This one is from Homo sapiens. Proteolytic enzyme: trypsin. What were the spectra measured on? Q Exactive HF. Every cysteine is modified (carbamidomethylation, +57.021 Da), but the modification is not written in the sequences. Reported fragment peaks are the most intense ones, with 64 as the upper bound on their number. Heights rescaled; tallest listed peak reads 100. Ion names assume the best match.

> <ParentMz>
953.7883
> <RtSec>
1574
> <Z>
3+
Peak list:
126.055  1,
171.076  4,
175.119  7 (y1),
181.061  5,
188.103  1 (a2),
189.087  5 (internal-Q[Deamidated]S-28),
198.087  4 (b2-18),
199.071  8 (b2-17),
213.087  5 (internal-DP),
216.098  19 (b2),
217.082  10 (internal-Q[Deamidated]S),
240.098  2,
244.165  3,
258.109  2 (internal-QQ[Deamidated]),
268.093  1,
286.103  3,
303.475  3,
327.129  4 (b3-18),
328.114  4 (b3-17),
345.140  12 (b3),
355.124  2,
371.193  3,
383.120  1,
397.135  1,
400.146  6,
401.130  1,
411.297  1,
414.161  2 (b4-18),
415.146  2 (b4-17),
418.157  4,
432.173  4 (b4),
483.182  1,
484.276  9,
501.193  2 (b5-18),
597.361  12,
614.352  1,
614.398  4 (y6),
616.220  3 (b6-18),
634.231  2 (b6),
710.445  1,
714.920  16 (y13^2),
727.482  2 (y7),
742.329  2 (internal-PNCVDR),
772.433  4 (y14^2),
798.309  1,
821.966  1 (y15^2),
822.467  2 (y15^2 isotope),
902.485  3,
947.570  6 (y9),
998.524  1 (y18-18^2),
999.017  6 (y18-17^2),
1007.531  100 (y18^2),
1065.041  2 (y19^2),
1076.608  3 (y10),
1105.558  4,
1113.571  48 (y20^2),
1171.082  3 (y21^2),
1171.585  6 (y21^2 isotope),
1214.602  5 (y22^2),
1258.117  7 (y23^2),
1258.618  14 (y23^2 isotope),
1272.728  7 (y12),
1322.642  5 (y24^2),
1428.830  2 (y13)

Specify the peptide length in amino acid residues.
Length: 26 residues.

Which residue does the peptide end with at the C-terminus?
R, arginine.

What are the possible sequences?
SQQ[Deamidated]SSDPDPNCVDRPVEGYLAVAVVR
Est. probability: 0.98

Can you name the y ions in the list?
y1, y6, y7, y9, y10, y12, y13, y14, y15, y18, y19, y20, y21, y22, y23 and y24.

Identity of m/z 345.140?
The ion at m/z 345.140 is b3, corresponding to the first 3 residues (SQQ), charge 1+.

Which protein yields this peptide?
Lactotransferrin (LTF, P02788), residues 436 to 461.